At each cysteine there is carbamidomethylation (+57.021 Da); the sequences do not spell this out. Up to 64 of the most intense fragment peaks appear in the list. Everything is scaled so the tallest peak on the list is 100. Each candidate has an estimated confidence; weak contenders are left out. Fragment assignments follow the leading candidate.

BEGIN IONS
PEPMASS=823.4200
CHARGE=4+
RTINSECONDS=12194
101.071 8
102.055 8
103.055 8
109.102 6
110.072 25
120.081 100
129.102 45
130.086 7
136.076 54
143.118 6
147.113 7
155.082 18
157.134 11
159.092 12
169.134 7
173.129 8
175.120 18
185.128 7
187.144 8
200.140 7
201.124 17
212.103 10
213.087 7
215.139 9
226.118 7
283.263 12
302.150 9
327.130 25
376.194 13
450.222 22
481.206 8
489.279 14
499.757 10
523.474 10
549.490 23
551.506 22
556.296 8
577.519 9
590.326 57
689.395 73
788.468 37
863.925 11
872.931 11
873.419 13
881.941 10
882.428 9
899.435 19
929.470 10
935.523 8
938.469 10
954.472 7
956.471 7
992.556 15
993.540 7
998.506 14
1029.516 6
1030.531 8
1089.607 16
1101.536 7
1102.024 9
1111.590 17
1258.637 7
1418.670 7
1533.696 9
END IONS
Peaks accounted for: 110.072 -> Imm-H | 120.081 -> Imm-F | 136.076 -> Imm-Y | 155.082 -> internal-PG | 175.120 -> y1 | 187.144 -> internal-TI-CO | 201.124 -> a2 | 212.103 -> internal-PN | 213.087 -> internal-DP | 215.139 -> internal-TI | 302.150 -> internal-PGF | 327.130 -> internal-PND | 376.194 -> y3 | 450.222 -> b7++ | 481.206 -> internal-PNDPG | 489.279 -> y4 | 499.757 -> b8++ | 556.296 -> b9++ | 590.326 -> y5 | 689.395 -> y6 | 788.468 -> y7 | 872.931 -> b14-H2O++ | 873.419 -> b14-NH3++ | 881.941 -> b14++ | 899.435 -> b7 | 929.470 -> b15-H2O++ | 935.523 -> y8 | 938.469 -> b15++ | 992.556 -> y9 | 998.506 -> b8 | 1089.607 -> y10 | 1101.536 -> b18++ | 1111.590 -> b9 | 1258.637 -> b10 | 1418.670 -> b11 | 1533.696 -> b12
Sequence: DLYHRVDVIFCDKTIPNDPGFVVTLSNR 99%
Modified residues: only the fixed ones
Chemical formula: C147H228N40O44S
Calculated monoisotopic mass: 3289.6554 Da
Precursor mass error: -1.4 ppm
Matched intensity: 71%
From protein: Ubiquitin carboxyl-terminal hydrolase 7 (USP7, Q93009)
Order not shown by the fragments: D1-D7, K13-T14, P16-D18, S26-N27

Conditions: In terms of species, the sample is from Homo sapiens. Peptides were produced with trypsin as the protease. Fragmentation | HCD.